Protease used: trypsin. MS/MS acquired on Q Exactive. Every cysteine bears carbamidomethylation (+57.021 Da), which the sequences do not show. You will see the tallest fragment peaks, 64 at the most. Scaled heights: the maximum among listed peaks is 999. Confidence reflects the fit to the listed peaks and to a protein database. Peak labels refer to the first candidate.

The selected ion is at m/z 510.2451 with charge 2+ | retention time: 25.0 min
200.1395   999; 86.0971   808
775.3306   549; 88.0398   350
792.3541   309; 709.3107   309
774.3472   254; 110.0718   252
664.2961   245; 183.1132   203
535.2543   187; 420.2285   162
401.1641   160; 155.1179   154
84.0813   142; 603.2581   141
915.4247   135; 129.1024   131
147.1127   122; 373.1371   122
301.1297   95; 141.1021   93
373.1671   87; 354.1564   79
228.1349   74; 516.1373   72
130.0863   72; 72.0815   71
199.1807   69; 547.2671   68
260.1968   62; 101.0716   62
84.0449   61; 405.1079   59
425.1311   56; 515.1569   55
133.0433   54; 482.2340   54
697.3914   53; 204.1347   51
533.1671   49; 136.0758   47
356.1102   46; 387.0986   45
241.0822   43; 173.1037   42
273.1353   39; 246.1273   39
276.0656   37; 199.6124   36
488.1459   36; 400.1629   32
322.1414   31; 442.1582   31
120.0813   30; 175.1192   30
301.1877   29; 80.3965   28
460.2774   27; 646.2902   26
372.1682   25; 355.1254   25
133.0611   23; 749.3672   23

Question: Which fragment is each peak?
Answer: 147.11 y1, 260.20 y2, 420.23 y3, 535.25 y4, 664.30 y5, 792.35 y6, 228.13 b2, 129.10 y1-H2O, 130.09 y1-NH3, 646.29 y5-H2O, 774.35 y6-H2O, 775.33 y6-NH3, 200.14 a2, 276.07 internal DC, 355.13 internal QED-H2O, 373.14 internal QED, 387.10 internal EDC-H2O, 405.11 internal EDC, 533.17 internal QEDC, 84.04 Imm-E-H2O, 84.08 Imm-K-NH3, 86.10 Imm-L/I, 88.04 Imm-D, 101.07 Imm-Q, 133.04 Imm-C(cam)

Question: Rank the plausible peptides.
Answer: NIQEDCIK
Confidence: 99%

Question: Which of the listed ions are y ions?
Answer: y1, y2, y3, y4, y5 and y6.

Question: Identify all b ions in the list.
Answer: b2.